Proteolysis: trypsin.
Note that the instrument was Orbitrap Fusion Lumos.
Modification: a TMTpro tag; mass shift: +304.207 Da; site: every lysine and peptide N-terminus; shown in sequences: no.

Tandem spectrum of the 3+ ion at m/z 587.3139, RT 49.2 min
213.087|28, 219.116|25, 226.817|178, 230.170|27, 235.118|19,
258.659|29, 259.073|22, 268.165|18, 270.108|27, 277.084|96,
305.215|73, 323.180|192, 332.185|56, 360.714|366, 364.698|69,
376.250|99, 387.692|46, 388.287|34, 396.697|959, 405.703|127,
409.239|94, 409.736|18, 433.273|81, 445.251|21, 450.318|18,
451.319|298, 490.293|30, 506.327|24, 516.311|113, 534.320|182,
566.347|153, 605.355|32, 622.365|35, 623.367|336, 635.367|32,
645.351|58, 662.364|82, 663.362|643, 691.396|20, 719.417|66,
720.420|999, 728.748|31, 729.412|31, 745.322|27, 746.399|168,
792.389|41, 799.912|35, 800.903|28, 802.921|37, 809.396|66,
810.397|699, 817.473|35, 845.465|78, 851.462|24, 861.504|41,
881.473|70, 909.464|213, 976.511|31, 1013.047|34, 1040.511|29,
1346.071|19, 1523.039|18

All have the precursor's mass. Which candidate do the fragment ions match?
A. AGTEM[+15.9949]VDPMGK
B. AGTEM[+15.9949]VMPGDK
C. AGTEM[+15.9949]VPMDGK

The answer is AGTEM[+15.9949]VMPGDK, option B. Tally of matched b and y ions: 8 for A, 13 for B and 9 for C.

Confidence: 99%
Peaks accounted for: 451.319 y1, 566.347 y2, 623.367 y3, 720.420 y4, 360.714 y4++, 851.462 y5, 376.250 b1, 433.273 b2, 534.320 b3, 663.362 b4, 810.397 b5, 909.464 b6, 1040.511 b7, 605.355 y3-H2O, 516.311 b3-H2O, 645.351 b4-H2O, 746.399 b5-CH4SO, 792.389 b5-H2O, 845.465 b6-CH4SO, 976.511 b7-CH4SO, 506.327 a3, 635.367 a4, 881.473 a6, 259.073 int. EM[+15.9949]-H2O, 270.108 int. PGD, 277.084 int. EM[+15.9949], 305.215 cleaved tag